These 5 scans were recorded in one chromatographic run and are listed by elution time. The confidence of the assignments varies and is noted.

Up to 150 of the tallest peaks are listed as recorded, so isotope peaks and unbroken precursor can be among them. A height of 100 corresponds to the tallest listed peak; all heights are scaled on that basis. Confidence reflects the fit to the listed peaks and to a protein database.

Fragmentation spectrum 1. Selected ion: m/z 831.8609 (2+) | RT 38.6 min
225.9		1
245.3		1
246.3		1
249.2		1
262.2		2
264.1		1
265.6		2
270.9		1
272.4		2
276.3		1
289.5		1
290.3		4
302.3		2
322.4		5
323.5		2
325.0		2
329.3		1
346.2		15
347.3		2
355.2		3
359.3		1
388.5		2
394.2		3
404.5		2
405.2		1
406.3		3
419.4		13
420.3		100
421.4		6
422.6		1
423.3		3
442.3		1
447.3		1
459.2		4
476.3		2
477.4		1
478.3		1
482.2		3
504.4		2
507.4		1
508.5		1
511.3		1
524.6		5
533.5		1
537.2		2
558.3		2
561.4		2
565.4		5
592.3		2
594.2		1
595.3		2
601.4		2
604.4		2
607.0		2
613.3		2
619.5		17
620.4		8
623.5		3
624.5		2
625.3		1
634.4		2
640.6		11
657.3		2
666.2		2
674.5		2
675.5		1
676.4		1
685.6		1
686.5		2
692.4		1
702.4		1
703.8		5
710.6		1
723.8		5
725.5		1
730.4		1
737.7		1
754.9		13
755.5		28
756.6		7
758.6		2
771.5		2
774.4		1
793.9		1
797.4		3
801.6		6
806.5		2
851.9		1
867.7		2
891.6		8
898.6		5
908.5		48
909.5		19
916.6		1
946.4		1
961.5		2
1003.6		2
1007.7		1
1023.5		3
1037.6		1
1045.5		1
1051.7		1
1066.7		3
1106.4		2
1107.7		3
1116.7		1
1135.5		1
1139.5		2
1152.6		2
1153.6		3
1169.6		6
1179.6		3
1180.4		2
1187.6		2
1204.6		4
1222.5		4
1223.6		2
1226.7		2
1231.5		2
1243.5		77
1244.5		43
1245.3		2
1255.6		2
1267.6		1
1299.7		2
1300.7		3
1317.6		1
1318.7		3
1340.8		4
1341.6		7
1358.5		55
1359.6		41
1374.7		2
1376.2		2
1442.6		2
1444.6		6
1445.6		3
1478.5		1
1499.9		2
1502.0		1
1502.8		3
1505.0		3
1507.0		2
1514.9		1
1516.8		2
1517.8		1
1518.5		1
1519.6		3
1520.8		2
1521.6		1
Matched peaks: 346.2 [y4] | 619.5 [y6 +C(cam)L] | 908.5 [y8 +C(cam)E] | 1023.5 [y9 +D] | 1243.5 [y11 +GY] | 420.3 [b1 +(itraq8)-N(deam)] | 640.6 [b3 +GY] | 755.5 [b4 +D] | 1204.6 [b7 +C(cam)EC(cam)] | 1374.7 [b9 +LG] | 891.6 [y8-NH3] | 1169.6 [y10-NH3] | 623.5 [b3-NH3] | 898.6 [b5-NH3] | 1299.7 [b8-H2O] | 1300.7 [b8-NH3] | 421.4 [b1 isotope] | 620.4 [y6 isotope] | 756.6 [b4 isotope] | 909.5 [y8 isotope] | 1244.5 [y11 isotope]
What it could be: {"(itraq8)-N(deam)GYDC(cam)EC(cam)LGGGR": "80%"}

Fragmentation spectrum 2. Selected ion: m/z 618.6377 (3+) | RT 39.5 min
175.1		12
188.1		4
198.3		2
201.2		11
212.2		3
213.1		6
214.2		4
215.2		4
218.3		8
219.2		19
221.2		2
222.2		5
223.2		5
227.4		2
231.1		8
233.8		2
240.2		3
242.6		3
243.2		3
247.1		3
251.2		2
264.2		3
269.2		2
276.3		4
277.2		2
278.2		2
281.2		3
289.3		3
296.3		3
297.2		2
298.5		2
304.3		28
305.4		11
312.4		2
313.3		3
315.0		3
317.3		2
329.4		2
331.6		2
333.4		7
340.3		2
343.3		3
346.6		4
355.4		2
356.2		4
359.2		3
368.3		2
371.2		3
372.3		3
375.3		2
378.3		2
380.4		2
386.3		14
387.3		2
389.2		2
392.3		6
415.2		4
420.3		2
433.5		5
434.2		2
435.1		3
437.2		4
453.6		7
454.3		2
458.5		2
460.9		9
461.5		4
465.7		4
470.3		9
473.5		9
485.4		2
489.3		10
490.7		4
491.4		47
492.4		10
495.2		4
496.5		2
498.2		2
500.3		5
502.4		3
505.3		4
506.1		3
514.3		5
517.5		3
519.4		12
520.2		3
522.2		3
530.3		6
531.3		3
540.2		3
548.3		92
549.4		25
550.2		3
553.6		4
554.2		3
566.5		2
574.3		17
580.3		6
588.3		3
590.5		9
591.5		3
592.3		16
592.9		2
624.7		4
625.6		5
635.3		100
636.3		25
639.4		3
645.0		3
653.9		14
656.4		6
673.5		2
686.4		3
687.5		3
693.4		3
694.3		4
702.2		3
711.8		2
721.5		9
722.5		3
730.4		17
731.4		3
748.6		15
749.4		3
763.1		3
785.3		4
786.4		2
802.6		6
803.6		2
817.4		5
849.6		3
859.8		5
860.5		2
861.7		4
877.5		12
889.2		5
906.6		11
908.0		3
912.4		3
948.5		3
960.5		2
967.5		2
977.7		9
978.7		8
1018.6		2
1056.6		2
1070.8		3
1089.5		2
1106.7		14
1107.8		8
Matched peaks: 175.1 [y1 +R] | 304.3 [y2 +E] | 548.3 [y4 +N(deam)E] | 635.3 [y5 +S] | 748.6 [y6 +L] | 877.5 [y7 +E] | 948.5 [y8 +A] | 392.3 [b1 +(itraq8)-S] | 491.4 [b2 +V] | 721.5 [b4 +TE] | 849.6 [b5 +Q] | 906.6 [b6 +G] | 977.7 [b7 +A] | 489.3 [b7++] | 1106.7 [b8 +E] | 653.9 [b10++ +LS] | 730.4 [y6-H2O] | 473.5 [b2-H2O] | 492.4 [b2 isotope] | 549.4 [y4 isotope] | 636.3 [y5 isotope] | 722.5 [b4 isotope] | 749.4 [y6 isotope] | 1107.8 [b8 isotope]
What it could be: {"(itraq8)-SVTEQGAELSN(deam)EER": "98%"}

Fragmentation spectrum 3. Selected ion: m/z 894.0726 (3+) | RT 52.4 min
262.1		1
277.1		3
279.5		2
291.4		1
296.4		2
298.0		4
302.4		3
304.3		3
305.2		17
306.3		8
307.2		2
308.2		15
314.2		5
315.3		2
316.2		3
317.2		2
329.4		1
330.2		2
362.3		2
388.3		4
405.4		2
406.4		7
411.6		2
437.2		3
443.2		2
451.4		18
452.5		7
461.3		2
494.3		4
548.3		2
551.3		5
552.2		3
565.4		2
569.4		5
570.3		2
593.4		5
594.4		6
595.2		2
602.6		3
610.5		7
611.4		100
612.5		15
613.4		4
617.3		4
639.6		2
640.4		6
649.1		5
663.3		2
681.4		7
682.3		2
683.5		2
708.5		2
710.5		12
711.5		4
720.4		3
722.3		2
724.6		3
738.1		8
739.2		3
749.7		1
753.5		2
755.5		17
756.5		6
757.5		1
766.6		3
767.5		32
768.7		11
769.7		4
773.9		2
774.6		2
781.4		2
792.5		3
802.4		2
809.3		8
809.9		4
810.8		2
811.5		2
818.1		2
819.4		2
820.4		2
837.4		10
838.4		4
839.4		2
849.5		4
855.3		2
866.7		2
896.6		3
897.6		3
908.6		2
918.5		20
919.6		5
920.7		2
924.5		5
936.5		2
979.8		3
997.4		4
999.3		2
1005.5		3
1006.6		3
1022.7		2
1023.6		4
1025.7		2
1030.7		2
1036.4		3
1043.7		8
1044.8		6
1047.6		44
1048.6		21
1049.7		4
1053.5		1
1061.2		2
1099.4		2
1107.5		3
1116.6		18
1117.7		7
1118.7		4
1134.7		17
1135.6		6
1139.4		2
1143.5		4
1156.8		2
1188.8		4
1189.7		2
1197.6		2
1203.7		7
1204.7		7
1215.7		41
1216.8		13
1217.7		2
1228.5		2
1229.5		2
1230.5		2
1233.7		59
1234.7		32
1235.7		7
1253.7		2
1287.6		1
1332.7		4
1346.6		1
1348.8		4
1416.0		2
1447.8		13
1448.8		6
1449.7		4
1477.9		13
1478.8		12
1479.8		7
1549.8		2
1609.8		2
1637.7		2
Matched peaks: 451.4 [y1 +K(itraq8)] | 611.4 [y2 +C(cam)] | 710.5 [y3 +V] | 767.5 [y4 +G] | 896.6 [y5 +E] | 1043.7 [y6 +M(ox)] | 1203.7 [y7 +C(cam)] | 1332.7 [y8 +E] | 1447.8 [y9 +N(deam)] | 406.4 [b1 +(itraq8)-T] | 569.4 [b2 +Y] | 640.4 [b3 +A] | 755.5 [b4 +D] | 918.5 [b5 +Y] | 1047.6 [b6 +E] | 1134.7 [b7 +S] | 1233.7 [b8 +V] | 1348.8 [b9 +N(deam)] | 1477.9 [b10 +E] | 819.4 [b11++ +C(cam)] | 594.4 [y2-NH3] | 1116.6 [b7-H2O] | 1215.7 [b8-H2O] | 452.5 [y1 isotope] | 570.3 [b2 isotope] | 711.5 [y3 isotope] | 756.5 [b4 isotope] | 768.7 [y4 isotope] | 919.6 [b5 isotope] | 1044.8 [y6 isotope] | 1048.6 [b6 isotope] | 1117.7 [b7-H2O isotope] | 1135.6 [b7 isotope] | 1216.8 [b8-H2O isotope] | 1234.7 [b8 isotope] | 1448.8 [y9 isotope] | 1478.8 [b10 isotope]
What it could be: {"(itraq8)-TYADYESVN(deam)EC(cam)M(ox)EGVC(cam)K(itraq8)": "95%"}

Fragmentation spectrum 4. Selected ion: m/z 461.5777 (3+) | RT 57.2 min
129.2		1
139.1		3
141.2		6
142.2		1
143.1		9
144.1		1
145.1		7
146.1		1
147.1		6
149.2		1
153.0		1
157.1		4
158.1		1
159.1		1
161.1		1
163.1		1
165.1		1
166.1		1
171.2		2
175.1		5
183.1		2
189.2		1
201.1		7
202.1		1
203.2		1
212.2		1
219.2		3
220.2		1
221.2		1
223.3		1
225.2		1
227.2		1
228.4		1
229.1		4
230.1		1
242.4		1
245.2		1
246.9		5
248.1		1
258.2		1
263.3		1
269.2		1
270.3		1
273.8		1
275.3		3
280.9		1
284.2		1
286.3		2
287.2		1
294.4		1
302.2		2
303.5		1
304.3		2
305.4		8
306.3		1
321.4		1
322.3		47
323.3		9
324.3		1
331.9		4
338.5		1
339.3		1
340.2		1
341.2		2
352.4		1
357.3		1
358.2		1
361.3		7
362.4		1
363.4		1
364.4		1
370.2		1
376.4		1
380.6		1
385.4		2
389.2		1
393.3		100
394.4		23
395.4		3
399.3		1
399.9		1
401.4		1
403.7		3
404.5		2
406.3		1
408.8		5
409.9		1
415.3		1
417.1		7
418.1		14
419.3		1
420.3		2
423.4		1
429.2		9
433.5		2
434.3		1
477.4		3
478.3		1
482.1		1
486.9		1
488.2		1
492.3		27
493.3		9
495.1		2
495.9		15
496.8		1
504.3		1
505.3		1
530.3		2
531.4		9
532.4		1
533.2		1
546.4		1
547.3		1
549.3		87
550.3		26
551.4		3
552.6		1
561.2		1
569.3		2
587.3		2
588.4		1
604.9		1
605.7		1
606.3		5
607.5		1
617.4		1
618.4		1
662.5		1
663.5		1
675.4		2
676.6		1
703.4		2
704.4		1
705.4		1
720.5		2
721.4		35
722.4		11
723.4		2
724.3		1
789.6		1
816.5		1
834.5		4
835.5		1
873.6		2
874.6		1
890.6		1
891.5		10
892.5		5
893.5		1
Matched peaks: 175.1 [y1 +R] | 322.3 [y2 +F] | 393.3 [y3 +A] | 492.3 [y4 +V] | 549.3 [y5 +G] | 275.3 [y5++] | 331.9 [y6++ +L] | 420.3 [b1 +(itraq8)-N(deam)] | 477.4 [b2 +G] | 606.3 [b3 +E] | 721.4 [b4 +D] | 834.5 [b5 +L] | 418.1 [b5++] | 891.5 [b6 +G] | 495.9 [b7++ +V] | 531.4 [b8++ +A] | 703.4 [b4-H2O] | 394.4 [y3 isotope] | 478.3 [b2 isotope] | 493.3 [y4 isotope] | 550.3 [y5 isotope] | 607.5 [b3 isotope] | 704.4 [b4-H2O isotope] | 722.4 [b4 isotope] | 835.5 [b5 isotope] | 892.5 [b6 isotope]
What it could be: {"(itraq8)-N(deam)GEDLGVAFR": "99%"}

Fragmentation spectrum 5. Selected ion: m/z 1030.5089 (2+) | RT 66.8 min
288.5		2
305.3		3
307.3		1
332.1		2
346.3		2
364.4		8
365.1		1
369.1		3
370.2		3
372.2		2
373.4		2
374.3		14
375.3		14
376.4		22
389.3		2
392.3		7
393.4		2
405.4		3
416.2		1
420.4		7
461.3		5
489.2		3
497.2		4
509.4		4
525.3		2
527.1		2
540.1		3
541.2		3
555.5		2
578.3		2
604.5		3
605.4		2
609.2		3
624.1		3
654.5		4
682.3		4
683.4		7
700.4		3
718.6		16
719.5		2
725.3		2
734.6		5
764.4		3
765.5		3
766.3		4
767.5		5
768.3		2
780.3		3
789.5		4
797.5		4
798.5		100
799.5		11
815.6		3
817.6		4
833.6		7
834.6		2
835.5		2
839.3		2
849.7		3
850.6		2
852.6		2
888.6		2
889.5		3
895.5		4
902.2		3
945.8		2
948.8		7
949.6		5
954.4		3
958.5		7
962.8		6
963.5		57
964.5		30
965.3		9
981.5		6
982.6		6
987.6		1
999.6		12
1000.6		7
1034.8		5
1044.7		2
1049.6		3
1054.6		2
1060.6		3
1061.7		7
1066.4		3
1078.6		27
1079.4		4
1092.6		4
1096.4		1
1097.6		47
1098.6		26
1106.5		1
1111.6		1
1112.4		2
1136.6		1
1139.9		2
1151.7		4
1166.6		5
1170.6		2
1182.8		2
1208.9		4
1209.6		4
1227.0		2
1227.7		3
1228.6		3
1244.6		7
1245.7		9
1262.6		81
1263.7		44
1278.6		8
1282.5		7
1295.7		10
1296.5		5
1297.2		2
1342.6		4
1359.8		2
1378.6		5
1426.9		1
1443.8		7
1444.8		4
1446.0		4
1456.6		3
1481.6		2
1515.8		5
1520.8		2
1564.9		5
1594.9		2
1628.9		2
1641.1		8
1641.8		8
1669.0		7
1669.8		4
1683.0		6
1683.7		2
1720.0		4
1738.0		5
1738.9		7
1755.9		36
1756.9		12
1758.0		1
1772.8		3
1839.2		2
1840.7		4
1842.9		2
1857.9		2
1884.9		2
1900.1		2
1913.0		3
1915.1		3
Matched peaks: 375.3 [y3 +SIR] | 764.4 [y6 +FLE] | 963.5 [y8 +AQ] | 1078.6 [y9 +N(deam)] | 1262.6 [y11 +PS] | 392.3 [b1 +(itraq8)-S] | 683.4 [b3 +YQ] | 798.5 [b4 +D] | 895.5 [b5 +P] | 1097.6 [b7 +SN(deam)] | 1443.8 [b10 +AQF] | 1772.8 [b13 +LES] | 1060.6 [y9-H2O] | 1244.6 [y11-H2O] | 1245.7 [y11-NH3] | 780.3 [b4-H2O] | 1278.6 [b9-H2O] | 1755.9 [b13-NH3] | 364.4 [a1] | 393.4 [b1 isotope] | 799.5 [b4 isotope] | 1098.6 [b7 isotope] | 1263.7 [y11 isotope] | 1444.8 [b10 isotope] | 1756.9 [b13-NH3 isotope]
What it could be: {"(itraq8)-SYQDPSN(deam)AQFLESIR": "90%"}

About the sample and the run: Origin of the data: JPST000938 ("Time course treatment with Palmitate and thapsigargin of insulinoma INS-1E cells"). Sample source (organism): Rattus rattus. The proteins had been digested by trypsin. The spectra come from LTQ Orbitrap Velos, and fragmentation was by CID. Expect fragment mass errors of up to 0.5 m/z.